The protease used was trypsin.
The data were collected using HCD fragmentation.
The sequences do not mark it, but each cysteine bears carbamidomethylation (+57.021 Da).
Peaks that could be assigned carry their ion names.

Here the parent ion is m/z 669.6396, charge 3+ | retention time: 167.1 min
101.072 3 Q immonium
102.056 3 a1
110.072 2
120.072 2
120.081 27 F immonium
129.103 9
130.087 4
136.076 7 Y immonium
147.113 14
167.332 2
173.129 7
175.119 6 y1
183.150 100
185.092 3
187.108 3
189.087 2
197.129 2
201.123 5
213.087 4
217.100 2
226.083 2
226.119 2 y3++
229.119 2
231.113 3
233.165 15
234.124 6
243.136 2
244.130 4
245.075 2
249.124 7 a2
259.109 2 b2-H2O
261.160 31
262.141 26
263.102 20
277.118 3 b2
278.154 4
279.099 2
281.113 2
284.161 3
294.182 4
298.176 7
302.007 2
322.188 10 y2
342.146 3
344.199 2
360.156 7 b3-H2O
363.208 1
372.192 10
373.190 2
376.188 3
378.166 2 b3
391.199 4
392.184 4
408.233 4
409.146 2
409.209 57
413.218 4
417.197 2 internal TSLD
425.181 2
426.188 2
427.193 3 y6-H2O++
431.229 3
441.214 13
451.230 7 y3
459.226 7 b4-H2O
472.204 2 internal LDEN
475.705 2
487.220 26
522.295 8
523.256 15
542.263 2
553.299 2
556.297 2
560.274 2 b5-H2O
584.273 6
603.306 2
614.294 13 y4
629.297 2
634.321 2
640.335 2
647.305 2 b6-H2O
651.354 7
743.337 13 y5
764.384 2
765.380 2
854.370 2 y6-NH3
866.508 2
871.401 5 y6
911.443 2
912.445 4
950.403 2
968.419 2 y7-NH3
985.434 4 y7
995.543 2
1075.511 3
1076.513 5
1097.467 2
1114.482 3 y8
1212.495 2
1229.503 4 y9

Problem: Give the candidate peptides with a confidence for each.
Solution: EFTVTSLDENQEYEFR, probability 0.99

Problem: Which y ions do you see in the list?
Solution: y1, y2, y3, y4, y5, y6, y7, y8 and y9.

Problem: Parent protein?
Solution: Titin (TTN, Q8WZ42), residues 19488 to 19503.

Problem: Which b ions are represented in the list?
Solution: b2 and b3.

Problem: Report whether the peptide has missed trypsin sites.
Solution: There are none.